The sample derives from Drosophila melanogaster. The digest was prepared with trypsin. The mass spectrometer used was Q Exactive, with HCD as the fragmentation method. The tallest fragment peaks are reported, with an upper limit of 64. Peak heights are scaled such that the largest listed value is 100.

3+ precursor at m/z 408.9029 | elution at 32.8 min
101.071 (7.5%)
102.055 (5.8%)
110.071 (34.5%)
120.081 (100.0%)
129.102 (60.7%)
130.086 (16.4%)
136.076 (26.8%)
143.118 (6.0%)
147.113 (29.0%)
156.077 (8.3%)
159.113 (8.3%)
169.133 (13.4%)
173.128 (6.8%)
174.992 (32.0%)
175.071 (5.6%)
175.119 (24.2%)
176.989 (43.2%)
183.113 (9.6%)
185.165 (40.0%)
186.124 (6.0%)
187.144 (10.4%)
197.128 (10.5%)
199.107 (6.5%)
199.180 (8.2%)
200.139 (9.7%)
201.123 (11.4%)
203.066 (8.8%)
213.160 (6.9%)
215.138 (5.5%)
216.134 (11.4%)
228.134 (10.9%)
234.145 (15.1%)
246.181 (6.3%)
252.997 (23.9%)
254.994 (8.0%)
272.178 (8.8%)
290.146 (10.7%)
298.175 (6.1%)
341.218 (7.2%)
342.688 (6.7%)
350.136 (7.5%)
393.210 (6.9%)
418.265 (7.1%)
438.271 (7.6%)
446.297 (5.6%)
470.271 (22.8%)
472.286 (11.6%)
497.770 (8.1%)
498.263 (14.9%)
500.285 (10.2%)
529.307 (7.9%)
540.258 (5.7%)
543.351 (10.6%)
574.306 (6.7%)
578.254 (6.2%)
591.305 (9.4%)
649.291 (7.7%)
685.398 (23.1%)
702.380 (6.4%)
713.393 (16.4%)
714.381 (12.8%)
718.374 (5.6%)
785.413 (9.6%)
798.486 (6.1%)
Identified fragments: y1+ +K at 147.113; y2+ +S at 234.145; y4+ +AL at 418.265; y6++ +HE at 342.688; y7+ +T at 785.413; y7++ at 393.210; b2+ +LV at 213.160; b3+ +Q at 341.218; y1-H2O+ at 129.102; y1-NH3+ at 130.086; y2-H2O+ at 216.134; y4-NH3++ at 201.123; y9-H2O++ at 497.770; y9-NH3++ at 498.263; a2+ at 185.165; Q immonium at 101.071; E immonium at 102.055; H immonium at 110.071
Best candidate: LVQVTHEALSK
P(correct): 99%
Modifications: none
Calculated mass: 1223.6874 Da
Error: -0.4 ppm
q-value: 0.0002
Protein: Methionine aminopeptidase (MAP1A, Q9VC48)
Protein positions: 235-245
Observed mass: 1223.687 Da
Order not shown by the fragments: L1-V2, H6-E7, A8-L9